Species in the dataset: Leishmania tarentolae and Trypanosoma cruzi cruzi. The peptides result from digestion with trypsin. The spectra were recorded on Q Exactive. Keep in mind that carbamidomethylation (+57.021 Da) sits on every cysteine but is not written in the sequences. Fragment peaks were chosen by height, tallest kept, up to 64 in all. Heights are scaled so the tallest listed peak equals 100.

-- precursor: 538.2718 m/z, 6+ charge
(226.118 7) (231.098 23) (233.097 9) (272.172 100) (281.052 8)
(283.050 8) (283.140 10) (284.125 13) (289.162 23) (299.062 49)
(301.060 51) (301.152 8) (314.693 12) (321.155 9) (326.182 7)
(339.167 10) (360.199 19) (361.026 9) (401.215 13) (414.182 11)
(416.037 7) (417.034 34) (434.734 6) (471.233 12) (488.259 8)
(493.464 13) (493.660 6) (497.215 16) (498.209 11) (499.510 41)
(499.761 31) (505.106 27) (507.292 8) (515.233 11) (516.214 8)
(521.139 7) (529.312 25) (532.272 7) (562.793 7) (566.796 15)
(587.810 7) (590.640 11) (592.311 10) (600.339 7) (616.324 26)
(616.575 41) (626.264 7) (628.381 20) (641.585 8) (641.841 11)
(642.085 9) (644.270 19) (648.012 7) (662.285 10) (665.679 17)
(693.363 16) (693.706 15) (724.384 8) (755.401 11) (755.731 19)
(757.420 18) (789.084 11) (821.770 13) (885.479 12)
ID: QATMTETPTWHRPLQCSSVKQEVKEPR - 99%
Modifications: only the fixed ones
Elemental formula: C137H222N42O44S2
Monoisotopic mass: 3223.5867 Da
Precursor mass error: +0.2 ppm
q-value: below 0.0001
Protein's organism: Leishmania tarentolae
Neutral mass: 3223.587 Da
Order not fixed by the main ion series: Q1-T3, M4-E6, T7-P8, H11-S17, S18-V19, P26-R27
Peak identities:
272.172  y2
401.215  y3
529.312  y4
628.381  y5
314.693  y5(2+)
757.420  y6
885.479  y7
507.292  y8(2+)
600.339  y10(2+)
693.363  y17(3+)
755.401  y18(3+)
789.084  y19(3+)
301.152  b3
662.285  b6
434.734  y7-17(2+)
283.140  b3-18
284.125  b3-17
414.182  b4-18
515.233  b5-18
516.214  b5-17
644.270  b6-18
755.731  y18(3+) iso1